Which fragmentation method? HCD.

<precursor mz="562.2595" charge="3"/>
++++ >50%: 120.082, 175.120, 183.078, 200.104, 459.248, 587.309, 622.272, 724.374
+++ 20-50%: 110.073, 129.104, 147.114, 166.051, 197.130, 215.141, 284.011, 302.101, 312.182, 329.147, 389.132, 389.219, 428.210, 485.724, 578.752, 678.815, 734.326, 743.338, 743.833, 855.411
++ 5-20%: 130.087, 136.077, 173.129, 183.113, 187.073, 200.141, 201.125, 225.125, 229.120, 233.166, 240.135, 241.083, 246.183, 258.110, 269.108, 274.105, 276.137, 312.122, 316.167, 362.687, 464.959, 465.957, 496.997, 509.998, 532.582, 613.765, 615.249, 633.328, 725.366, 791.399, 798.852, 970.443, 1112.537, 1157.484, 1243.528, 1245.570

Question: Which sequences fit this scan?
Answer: AQELSGEDMHQFHR
How sure: confident
Other candidates: none close

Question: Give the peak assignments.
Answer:
  175.120 y1
  312.182 y2
  459.248 y3
  587.309 y4
  724.374 y5
  362.687 y5++
  855.411 y6
  428.210 y6++
  970.443 y7
  485.724 y7++
  578.752 y9++
  1243.528 y10
  622.272 y10++
  678.815 y11++
  743.338 y12++
  200.104 b2
  329.147 b3
  613.765 b11++
  734.326 y12-H2O++
  798.852 y13-NH3++
  183.078 b2-NH3
  312.122 b3-NH3
  173.129 int(LS-CO)
  183.113 int(LS-H2O)
  187.073 int(GE)
  201.125 int(LS)
  258.110 int(QE)
  269.108 int(MH)
  274.105 int(SGE)
  276.137 int(QF)
  302.101 int(GED)
  389.132 int(SGED)
  110.073 H immonium
  120.082 F immonium
  743.833 y12++ iso1